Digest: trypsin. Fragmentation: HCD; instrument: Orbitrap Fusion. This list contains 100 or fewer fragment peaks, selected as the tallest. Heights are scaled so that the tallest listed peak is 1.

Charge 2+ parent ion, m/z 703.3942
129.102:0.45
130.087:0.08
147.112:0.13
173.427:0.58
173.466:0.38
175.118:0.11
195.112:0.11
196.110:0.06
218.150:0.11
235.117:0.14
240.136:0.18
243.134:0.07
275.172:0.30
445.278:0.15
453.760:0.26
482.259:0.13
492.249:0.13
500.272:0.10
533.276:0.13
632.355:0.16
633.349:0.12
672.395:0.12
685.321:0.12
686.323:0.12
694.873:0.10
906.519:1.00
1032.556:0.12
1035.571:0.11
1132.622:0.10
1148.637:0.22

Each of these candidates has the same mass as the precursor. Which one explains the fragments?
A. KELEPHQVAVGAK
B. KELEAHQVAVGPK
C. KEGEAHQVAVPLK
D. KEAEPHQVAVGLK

Answer: A
The counts of b and y ions that match are 11 for A, 6 for B, 2 for C and 2 for D.

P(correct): 99%
Fragment matches: 129.10 (y1-H2O); 130.09 (y1-NH3); 147.11 (y1); 218.15 (y2); 235.12 (PH internal); 240.14 (b2-H2O); 243.13 (EL internal); 275.17 (y3); 445.28 (y5); 453.76 (y9 2+); 482.26 (b4-H2O); 500.27 (b4); 632.36 (PHQVAV internal); 672.40 (y7); 694.87 (precursor-NH3 2+); 906.52 (y9); 1032.56 (b9); 1035.57 (y10); 1148.64 (y11)